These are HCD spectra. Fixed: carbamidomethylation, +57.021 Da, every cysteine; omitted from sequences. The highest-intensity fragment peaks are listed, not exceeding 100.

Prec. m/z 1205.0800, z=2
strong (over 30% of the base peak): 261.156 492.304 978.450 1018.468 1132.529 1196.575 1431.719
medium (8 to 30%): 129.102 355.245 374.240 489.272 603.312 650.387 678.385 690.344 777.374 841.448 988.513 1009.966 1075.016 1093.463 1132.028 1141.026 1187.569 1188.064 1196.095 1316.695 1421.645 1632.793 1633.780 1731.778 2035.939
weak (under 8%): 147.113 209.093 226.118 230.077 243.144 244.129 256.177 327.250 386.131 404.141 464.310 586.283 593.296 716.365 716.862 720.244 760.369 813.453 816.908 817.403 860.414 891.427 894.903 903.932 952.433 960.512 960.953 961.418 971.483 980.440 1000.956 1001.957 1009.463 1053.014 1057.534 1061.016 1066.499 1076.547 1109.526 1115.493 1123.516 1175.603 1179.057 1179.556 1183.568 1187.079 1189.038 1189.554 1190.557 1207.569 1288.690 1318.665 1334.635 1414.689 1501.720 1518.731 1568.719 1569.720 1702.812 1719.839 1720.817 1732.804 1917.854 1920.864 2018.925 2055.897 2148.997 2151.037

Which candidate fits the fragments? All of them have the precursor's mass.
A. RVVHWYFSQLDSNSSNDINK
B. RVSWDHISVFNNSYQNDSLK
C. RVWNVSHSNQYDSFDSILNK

A. Counting the matched b and y ions gives 36 for A, 3 for B and 9 for C.

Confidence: very high, 99%
What each peak is: {"p-NH3++": 1196.575, "b17++": 1018.468, "b11+": 1431.719, "y9+": 978.450, "y2+": 261.156, "b19++ M+1": 1132.529, "b4+": 492.304, "b5+": 678.385, "p-H2O++": 1196.095, "b6+": 841.448, "y3+": 374.240, "b7+": 988.513, "b18++": 1075.016, "b19++": 1132.028, "b3+": 355.245, "b10+": 1316.695, "b17+": 2035.939, "y7+": 777.374, "b17-NH3++": 1009.966, "y6+": 690.344, "y4+": 489.272, "y13+": 1421.645, "y10+": 1093.463, "y5+": 603.312, "y1-H2O+": 129.102, "a5+": 650.387, "y15+": 1731.778, "b13+": 1632.793, "a6+": 813.453, "y14+ M+1": 1569.720, "b19-NH3++": 1123.516, "a10+": 1288.690, "y16+": 1917.854, "y14+": 1568.719, "y2-NH3+": 244.129, "b11-NH3+": 1414.689, "y9-NH3+": 961.418, "b18-NH3++": 1066.499, "b18+": 2148.997, "b2+": 256.177, "y8+": 891.427, "b12+": 1518.731, "a3+": 327.250, "internal-DSNS": 404.141, "b17-H2O++": 1009.463, "y1+": 147.113, "b14++": 860.414, "b11++ M+1": 716.862, "b8-H2O+": 1057.534, "b14+": 1719.839, "a4+": 464.310, "b16-NH3++": 952.433, "y11-NH3+ M+1": 1190.557, "y5-NH3+": 586.283, "b16++": 960.953, "b15++": 903.932, "b11++": 716.365, "b13++ M+1": 817.403, "y11-NH3+": 1189.554, "b17-NH3+": 2018.925, "y12+": 1334.635, "b12-NH3+": 1501.720, "b7-NH3+": 971.483, "b13++": 816.908, "internal-ND": 230.077, "b14-NH3+": 1702.812, "y2-H2O+": 243.144}